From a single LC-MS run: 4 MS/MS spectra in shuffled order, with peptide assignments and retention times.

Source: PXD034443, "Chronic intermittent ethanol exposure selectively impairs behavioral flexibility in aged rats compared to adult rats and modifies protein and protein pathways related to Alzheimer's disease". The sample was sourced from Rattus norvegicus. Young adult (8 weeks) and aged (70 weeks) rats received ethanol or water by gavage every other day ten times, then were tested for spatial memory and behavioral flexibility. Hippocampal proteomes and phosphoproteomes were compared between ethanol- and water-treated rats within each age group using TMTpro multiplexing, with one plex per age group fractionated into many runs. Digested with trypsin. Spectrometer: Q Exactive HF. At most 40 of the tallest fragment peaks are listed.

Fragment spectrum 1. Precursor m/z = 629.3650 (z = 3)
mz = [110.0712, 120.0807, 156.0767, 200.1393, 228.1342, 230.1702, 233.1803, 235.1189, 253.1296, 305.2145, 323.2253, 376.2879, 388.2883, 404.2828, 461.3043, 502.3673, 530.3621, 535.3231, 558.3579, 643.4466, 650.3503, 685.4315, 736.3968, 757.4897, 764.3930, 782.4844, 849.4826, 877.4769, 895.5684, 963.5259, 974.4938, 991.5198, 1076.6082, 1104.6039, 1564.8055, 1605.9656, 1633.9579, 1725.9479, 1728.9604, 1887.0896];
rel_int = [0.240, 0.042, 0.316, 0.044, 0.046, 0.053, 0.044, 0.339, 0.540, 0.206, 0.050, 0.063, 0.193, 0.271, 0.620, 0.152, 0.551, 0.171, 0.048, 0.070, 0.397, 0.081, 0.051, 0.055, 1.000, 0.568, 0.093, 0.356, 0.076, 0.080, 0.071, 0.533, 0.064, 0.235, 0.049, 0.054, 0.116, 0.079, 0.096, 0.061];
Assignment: [TMTpro]-VMDNLNLPK[TMTpro]PH
Confidence in the match: 99%
Ions assigned:
| m/z | ion |
|---|---|
| 156.0767 | y1 |
| 253.1296 | y2 |
| 685.4315 | y3 |
| 782.4844 | y4 |
| 895.5684 | y5 |
| 404.2828 | b1 |
| 535.3231 | b2 |
| 650.3503 | b3 |
| 764.3930 | b4 |
| 877.4769 | b5 |
| 991.5198 | b6 |
| 1104.6039 | b7 |
| 1633.9579 | b9 |
| 235.1189 | y2-H2O |
| 974.4938 | b6-NH3 |
| 376.2879 | a1 |
| 736.3968 | a4 |
| 849.4826 | a5 |
| 963.5259 | a6 |
| 1076.6082 | a7 |
| 1605.9656 | a9 |
| 200.1393 | internal NL-CO |
| 228.1342 | internal NL |
| 502.3673 | internal PK[TMTpro]-CO |
| 530.3621 | internal PK[TMTpro] |
| 643.4466 | internal LPK[TMTpro] |
| 757.4897 | internal NLPK[TMTpro] |
| 110.0712 | immonium H |
| 305.2145 | cleaved tag |
RT: 64.1 min

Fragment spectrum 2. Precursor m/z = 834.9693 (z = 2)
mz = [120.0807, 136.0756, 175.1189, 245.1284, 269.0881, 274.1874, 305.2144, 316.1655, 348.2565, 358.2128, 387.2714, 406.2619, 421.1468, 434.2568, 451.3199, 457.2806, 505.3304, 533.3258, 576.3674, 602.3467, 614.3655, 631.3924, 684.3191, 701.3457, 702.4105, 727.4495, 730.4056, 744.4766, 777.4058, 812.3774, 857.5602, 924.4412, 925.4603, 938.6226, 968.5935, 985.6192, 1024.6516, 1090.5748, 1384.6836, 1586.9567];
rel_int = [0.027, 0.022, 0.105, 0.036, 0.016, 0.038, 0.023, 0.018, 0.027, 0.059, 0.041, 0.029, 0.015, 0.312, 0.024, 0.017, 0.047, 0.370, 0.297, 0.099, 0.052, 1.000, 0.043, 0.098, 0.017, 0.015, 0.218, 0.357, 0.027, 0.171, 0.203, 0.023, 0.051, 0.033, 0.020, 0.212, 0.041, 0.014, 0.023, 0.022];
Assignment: [TMTpro]-EVC[Trioxidation]QLLPFLVR
Confidence in the match: 90%
Ions assigned:
| m/z | ion |
|---|---|
| 175.1189 | y1 |
| 274.1874 | y2 |
| 387.2714 | y3 |
| 631.3924 | y5 |
| 744.4766 | y6 |
| 857.5602 | y7 |
| 985.6192 | y8 |
| 434.2568 | b1 |
| 533.3258 | b2 |
| 684.3191 | b3 |
| 812.3774 | b4 |
| 925.4603 | b5 |
| 614.3655 | y5-NH3 |
| 727.4495 | y6-NH3 |
| 968.5935 | y8-NH3 |
| 406.2619 | a1 |
| 505.3304 | a2 |
| 245.1284 | internal PF |
| 358.2128 | internal LPF |
| 457.2806 | internal PFLV |
| 120.0807 | immonium F |
| 305.2144 | cleaved tag |
RT: 106.4 min

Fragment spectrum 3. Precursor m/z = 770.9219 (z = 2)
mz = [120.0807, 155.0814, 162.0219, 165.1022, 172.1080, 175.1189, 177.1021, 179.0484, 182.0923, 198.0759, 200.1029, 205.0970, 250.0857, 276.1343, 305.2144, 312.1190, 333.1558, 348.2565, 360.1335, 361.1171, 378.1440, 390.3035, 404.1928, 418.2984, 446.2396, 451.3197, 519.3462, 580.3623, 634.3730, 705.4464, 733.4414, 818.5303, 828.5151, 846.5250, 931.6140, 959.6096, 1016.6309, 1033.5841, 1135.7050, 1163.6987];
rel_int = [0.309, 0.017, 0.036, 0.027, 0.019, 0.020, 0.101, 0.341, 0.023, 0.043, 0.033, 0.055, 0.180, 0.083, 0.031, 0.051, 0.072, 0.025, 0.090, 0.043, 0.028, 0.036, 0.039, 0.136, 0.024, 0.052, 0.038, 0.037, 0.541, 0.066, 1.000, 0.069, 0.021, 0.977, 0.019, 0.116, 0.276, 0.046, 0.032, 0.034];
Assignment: [TMTpro]-ITDVIIGFQAC[Carbamidomethyl]
Confidence in the match: 99%
Ions assigned:
| m/z | ion |
|---|---|
| 179.0484 | y1 |
| 250.0857 | y2 |
| 378.1440 | y3 |
| 418.2984 | b1 |
| 519.3462 | b2 |
| 634.3730 | b3 |
| 733.4414 | b4 |
| 846.5250 | b5 |
| 959.6096 | b6 |
| 1016.6309 | b7 |
| 1163.6987 | b8 |
| 360.1335 | y3-H2O |
| 361.1171 | y3-NH3 |
| 828.5151 | b5-H2O |
| 390.3035 | a1 |
| 705.4464 | a4 |
| 818.5303 | a5 |
| 931.6140 | a6 |
| 1135.7050 | a8 |
| 172.1080 | internal QA-CO |
| 177.1021 | internal GF-CO |
| 200.1029 | internal QA |
| 205.0970 | internal GF |
| 276.1343 | internal FQ |
| 333.1558 | internal GFQ |
| 404.1928 | internal GFQA |
| 446.2396 | internal IGFQ |
| 120.0807 | immonium F |
| 305.2144 | cleaved tag |
RT: 102.6 min

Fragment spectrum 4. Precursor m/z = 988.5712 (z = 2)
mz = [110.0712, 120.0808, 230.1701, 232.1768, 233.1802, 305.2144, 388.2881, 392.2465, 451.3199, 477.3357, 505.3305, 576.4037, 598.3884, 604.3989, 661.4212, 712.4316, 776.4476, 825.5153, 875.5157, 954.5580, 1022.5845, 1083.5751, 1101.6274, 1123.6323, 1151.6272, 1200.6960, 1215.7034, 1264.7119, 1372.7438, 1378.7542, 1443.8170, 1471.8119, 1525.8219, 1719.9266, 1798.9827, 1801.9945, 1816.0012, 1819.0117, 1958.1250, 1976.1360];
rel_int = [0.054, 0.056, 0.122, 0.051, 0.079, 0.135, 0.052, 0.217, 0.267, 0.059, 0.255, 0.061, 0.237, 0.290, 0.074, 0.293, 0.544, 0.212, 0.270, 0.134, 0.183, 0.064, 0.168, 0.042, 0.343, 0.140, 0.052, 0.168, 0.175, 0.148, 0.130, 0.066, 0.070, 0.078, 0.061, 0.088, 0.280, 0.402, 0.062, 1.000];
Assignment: [TMTpro]-SLVGDVFELNFK[TMTpro]
Confidence in the match: 99%
Ions assigned:
| m/z | ion |
|---|---|
| 451.3199 | y1 |
| 598.3884 | y2 |
| 712.4316 | y3 |
| 825.5153 | y4 |
| 954.5580 | y5 |
| 1101.6274 | y6 |
| 1200.6960 | y7 |
| 1372.7438 | y9 |
| 1471.8119 | y10 |
| 392.2465 | b1 |
| 505.3305 | b2 |
| 604.3989 | b3 |
| 661.4212 | b4 |
| 776.4476 | b5 |
| 875.5157 | b6 |
| 1022.5845 | b7 |
| 1151.6272 | b8 |
| 1264.7119 | b9 |
| 1378.7542 | b10 |
| 1525.8219 | b11 |
| 477.3357 | a2 |
| 576.4037 | a3 |
| 1123.6323 | a8 |
| 1976.1360 | precursor |
| 120.0808 | immonium F |
| 305.2144 | cleaved tag |
RT: 96.7 min